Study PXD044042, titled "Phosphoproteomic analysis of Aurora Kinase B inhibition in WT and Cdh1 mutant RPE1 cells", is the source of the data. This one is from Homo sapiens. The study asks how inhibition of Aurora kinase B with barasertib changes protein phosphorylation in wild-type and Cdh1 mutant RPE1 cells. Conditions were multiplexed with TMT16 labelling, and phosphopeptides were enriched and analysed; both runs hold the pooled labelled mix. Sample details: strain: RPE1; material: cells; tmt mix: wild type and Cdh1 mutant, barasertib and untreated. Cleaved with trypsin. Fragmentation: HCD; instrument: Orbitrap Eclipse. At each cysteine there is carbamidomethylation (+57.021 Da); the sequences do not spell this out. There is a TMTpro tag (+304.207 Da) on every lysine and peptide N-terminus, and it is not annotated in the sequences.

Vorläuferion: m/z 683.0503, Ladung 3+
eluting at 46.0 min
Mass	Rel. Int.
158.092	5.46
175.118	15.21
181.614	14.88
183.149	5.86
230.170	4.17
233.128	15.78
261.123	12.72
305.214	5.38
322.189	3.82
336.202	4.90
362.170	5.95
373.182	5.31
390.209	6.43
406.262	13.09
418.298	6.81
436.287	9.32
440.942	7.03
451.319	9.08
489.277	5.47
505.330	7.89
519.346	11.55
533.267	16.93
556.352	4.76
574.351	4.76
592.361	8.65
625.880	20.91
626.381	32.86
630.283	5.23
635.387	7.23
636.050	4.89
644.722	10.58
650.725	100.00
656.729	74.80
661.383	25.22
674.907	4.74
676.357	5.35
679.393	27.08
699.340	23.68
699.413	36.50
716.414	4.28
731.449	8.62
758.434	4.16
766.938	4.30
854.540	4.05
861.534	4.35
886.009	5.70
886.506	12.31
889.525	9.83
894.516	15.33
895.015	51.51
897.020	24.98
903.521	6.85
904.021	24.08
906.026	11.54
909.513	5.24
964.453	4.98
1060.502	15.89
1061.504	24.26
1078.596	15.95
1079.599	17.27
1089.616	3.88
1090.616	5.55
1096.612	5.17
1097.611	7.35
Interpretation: LTPVRPAAAS(+79.97)PIVSGAR
Chance of being right: 0.90
PTMs: phosphorylation on S10 | Formula: C81[13C]7H153N24[15N]2O27P | Calculated mass: 2046.1312 Da | Precursor error: -1.0 ppm | Cleavages seen: 7 of 16 | From protein: Lysine-specific demethylase 2A (KDM2A, Q9Y2K7) | Location: 549-565 | Organism: Homo sapiens | Measured neutral mass: 2046.129 Da
What each peak is: 175.118 = y1 +R; 390.209 = y4 +SGA; 489.277 = y5 +V; 699.413 = y7 +PI; 418.298 = b1 +L; 519.346 = b2 +T; 436.287 = b5++ +PVR; 158.092 = y1-NH3; 373.182 = y4-NH3; 1061.504 = y11-H2O; 1078.596 = y12-H3PO4; 854.540 = b5-NH3; 625.880 = b10-H3PO4++; 305.214 = intact tag; 1079.599 = y12-H3PO4 13C